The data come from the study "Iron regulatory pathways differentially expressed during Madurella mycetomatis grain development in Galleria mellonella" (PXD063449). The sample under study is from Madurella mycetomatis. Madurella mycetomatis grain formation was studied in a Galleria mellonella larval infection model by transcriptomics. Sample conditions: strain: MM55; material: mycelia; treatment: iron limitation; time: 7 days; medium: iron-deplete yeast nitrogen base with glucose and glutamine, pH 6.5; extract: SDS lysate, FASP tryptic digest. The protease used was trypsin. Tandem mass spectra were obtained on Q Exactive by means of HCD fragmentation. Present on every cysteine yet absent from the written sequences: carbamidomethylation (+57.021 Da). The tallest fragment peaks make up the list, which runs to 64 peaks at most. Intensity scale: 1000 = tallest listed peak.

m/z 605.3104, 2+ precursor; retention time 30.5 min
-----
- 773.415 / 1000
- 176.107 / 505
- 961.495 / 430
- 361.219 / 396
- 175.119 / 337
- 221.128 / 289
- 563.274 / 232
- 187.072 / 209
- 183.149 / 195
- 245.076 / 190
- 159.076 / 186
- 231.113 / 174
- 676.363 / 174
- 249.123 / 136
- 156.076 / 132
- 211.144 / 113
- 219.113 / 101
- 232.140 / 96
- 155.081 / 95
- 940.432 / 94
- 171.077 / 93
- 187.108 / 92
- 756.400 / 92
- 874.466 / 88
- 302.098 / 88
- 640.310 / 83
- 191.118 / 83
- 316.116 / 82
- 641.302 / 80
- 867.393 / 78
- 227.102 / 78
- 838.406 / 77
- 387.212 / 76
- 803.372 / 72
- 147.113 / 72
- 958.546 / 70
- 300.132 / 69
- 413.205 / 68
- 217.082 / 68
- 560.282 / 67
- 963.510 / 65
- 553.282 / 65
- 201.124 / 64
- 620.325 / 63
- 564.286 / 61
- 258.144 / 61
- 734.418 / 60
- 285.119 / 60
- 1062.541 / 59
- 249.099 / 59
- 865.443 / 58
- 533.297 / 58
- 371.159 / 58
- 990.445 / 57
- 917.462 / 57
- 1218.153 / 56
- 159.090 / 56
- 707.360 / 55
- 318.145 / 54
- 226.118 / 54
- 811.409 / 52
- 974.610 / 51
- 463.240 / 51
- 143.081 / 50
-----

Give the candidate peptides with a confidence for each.
FTSTPLSDSVR
Assignment confidence: near certain, 99%

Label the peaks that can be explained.
y1 (175.119) | PL-CO internal (183.149) | SV internal (187.108) | LS internal (201.124) | PL internal (211.144) | a2 (221.128) | b2-H2O (231.113) | b2 (249.123) | b3-H2O (318.145) | y3 (361.219) | y7++ (387.212) | PLSD internal (413.205) | y5 (563.274) | y6 (676.363) | y7 (773.415) | y8 (874.466) | y9 (961.495) | y10 (1062.541)

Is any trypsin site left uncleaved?
No missed cleavages.

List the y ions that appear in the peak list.
y1, y3, y5, y6, y7, y8, y9 and y10.